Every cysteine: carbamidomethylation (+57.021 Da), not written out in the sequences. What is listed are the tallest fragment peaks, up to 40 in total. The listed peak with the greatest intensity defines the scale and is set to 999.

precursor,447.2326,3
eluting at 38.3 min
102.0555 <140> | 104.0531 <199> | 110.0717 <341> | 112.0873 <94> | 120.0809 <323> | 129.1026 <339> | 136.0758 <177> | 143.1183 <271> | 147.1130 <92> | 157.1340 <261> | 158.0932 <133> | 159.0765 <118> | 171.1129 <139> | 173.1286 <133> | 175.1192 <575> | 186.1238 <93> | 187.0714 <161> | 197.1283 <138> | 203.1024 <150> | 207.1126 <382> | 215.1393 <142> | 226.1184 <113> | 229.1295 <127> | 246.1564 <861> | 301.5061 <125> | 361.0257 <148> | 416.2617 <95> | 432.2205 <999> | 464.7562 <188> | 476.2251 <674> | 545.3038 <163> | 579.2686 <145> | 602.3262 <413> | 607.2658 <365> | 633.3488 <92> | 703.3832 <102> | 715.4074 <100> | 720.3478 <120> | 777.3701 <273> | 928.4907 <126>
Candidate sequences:
1. ELNHMLGLGEAR | firm
Modified residues: none | Precursor mass error: +3.4 ppm | Share of listed intensity explained: 67% | Bonds covered: 6 of 11 | Species: Streptomyces peucetius
Annotation: a1 = 102.06, imm. M = 104.05, imm. H = 110.07, imm. R-NH3 = 112.09, internal-LG-CO = 143.12, y1-NH3 = 158.09, internal-GE-CO = 159.08, internal-LG = 171.11, y1 = 175.12, internal-GE = 187.07, a2 = 215.14, y2-NH3 = 229.13, y2 = 246.16, y4 = 432.22, b4-H2O = 476.23, y5 = 545.30, y6 = 602.33, b5-H2O = 607.27, y7 = 715.41, b6-H2O = 720.35, b7-H2O = 777.37

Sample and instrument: The specimen is from Streptomyces peucetius subsp. caesius. The protein sample was treated with trypsin for digestion. Peptides were fragmented with HCD and the spectra were recorded on Q Exactive HF.